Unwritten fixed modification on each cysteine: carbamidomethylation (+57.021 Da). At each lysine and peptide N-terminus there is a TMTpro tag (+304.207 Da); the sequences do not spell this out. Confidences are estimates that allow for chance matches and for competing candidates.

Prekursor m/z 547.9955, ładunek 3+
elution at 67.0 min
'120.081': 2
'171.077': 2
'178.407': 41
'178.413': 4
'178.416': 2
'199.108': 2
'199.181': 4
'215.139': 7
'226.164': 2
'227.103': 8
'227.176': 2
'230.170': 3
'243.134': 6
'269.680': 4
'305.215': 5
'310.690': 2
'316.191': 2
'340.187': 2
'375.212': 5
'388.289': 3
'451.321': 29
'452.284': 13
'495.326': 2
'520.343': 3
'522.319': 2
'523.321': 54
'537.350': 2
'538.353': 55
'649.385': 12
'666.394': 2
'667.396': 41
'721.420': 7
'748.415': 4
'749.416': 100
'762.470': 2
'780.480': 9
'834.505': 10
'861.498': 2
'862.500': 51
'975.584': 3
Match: FAPELLESK
Certainty: 99%
Mass error: +0.7 ppm | Bonds covered: 7 of 8 | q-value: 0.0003 | Protein match: DNA replication complex GINS protein SLD5 (GINS4, Q9BRT9) | Precursor neutral mass: 1640.965 Da
Explained peaks:
ion	m/z
F immonium	120.08
int PE-CO	199.11
int LL-CO	199.18
int EL-CO	215.14
y1++	226.16
int PE	227.10
int LL	227.18
int EL	243.13
y2++	269.68
tag ion	305.22
int PEL	340.19
y1	451.32
b1	452.28
a2	495.33
y2-H2O	520.34
b2	523.32
y2	538.35
y3-H2O	649.39
y3	667.40
a4	721.42
b4	749.42
y4-H2O	762.47
y4	780.48
a5	834.51
b5	862.50
b6	975.58

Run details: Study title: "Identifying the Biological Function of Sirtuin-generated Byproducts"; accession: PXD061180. The analysed material came from Homo sapiens. Sample conditions: strain: HCT116; material: cell lysate; extract: soluble fraction after 48-58 °C heat gradient; multiplexed treatments: water control, O-acetyl-ADP-ribose, ADP-ribose, nicotinamide, NAD, AMP (1 mM each). The protease used was trypsin. Run on Orbitrap Fusion Lumos, fragmented with HCD.